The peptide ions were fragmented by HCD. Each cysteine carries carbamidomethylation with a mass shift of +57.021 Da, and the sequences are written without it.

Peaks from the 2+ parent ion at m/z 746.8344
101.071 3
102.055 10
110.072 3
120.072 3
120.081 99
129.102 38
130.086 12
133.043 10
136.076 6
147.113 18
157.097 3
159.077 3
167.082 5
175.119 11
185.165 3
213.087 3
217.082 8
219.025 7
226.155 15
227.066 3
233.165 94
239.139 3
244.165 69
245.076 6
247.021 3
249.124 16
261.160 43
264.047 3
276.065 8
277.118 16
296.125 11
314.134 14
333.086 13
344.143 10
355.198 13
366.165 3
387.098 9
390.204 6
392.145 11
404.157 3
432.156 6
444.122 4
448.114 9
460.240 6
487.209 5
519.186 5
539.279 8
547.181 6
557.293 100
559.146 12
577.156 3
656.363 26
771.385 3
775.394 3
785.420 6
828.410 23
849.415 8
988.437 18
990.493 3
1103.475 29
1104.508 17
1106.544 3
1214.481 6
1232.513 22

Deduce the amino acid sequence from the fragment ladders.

The neutral mass calculated from the precursor m/z 746.8344 and charge 2+ is 1491.654 Da.

y ions read from the C-terminal end; the starting point is water plus a proton (19.018):
y1 147.113: +128.095 = K
y2 244.165: +97.052 = P
y4 460.240: +216.075 = a gap (could be D + T, or E + S, in either order)
y5 557.293: +97.053 = P
y6 656.363: +99.070 = V
y7 771.385: +115.022 = D
y8 828.410: +57.025 = G
y9 988.437: +160.027 = C(+57.02)
y10 1103.475: +115.038 = D
y11 1232.513: +129.038 = E
MH+ exceeds the last y ion by 260.15, corresponding to a gap (could be F + L/I, in either order)

From a start of one proton (1.007), the b ions read from the N-terminal end:
b2 261.160: +260.153 = a gap (could be F + L/I, in either order)
b3 390.204: +129.044 = E

These steps get as far as {260.153}EDCGDVP{216.075}PK, leaving the gaps open.

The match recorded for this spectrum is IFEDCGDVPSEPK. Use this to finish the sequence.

IF accounts for the 260.153 gap (calc. 260.152).
SE accounts for the 216.075 gap (calc. 216.075).
The peptide's calculated mass is 1491.655 Da.

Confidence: confident
Marked peaks: y5 (557.29) | imm. F (120.08) | a2 (233.17) | y2 (244.17) | b2 (261.16) | y1-H2O (129.10) | y10 (1103.48) | y6 (656.36) | y8 (828.41) | y11 (1232.51) | y9 (988.44) | y1 (147.11) | int FE (277.12) | int FE-CO (249.12) | y2-H2O (226.16) | int PSE (314.13) | y3-H2O (355.20) | int DCG (333.09) | y1-NH3 (130.09) | int PSE-H2O (296.13) | int FED (392.15) | imm. E (102.06) | imm. C(cam) (133.04) | int DCGD (448.11) | y5-H2O (539.28) | int DC (276.07) | int SE (217.08) | b3 (390.20) | int CGDV (432.16) | y4 (460.24) | int ED (245.08) | y7 (771.39) | int ED-H2O (227.07)